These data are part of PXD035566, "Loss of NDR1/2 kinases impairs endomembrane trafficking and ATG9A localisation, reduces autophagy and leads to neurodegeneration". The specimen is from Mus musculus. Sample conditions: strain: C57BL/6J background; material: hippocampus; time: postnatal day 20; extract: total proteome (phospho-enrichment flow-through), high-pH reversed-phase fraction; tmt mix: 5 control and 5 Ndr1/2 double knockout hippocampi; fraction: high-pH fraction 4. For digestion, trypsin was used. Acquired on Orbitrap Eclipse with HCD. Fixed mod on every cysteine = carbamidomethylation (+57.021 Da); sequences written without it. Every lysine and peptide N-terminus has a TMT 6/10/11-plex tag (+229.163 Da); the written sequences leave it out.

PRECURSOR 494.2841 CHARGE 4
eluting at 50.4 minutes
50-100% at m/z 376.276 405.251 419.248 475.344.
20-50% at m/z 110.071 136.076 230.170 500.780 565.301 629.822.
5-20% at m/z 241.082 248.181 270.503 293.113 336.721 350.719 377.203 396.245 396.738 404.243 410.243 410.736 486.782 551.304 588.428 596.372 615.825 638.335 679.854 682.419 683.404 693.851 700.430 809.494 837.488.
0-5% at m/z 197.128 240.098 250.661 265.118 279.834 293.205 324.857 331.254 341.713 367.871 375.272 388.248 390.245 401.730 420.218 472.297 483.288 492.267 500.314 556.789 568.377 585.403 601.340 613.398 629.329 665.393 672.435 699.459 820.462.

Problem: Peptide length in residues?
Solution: Number of residues: 12.

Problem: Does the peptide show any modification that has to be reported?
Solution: Negative.

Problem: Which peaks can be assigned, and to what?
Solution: 376.28 [y1]; 475.34 [y2]; 588.43 [y3]; 500.31 [b2]; 250.66 [b2^2]; 613.40 [b3]; 700.43 [b4]; 350.72 [b4^2]; 837.49 [b5]; 419.25 [b5^2]; 279.83 [b5^3]; 500.78 [b6^2]; 565.30 [b7^2]; 377.20 [b7^3]; 629.82 [b8^2]; 420.22 [b8^3]; 693.85 [b9^2]; 699.46 [y4-17]; 483.29 [b2-17]; 596.37 [b3-17]; 682.42 [b4-18]; 683.40 [b4-17]; 341.71 [b4-18^2]; 820.46 [b5-17]; 410.24 [b5-18^2]; 410.74 [b5-17^2]; 556.79 [b7-17^2]; 585.40 [a3]; 672.44 [a4]; 809.49 [a5]; 265.12 [internal YE-28]; 293.11 [internal YE]; 110.07 [imm. H]; 136.08 [imm. Y]; 230.17 [whole tag]

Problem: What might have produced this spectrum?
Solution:
  RNISHYEEQLVK	99%

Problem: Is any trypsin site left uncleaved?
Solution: After R1; 1 in total.

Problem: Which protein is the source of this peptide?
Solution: cAMP-dependent protein kinase type II-alpha regulatory subunit (Prkar2a, P12367), residues 377 to 388.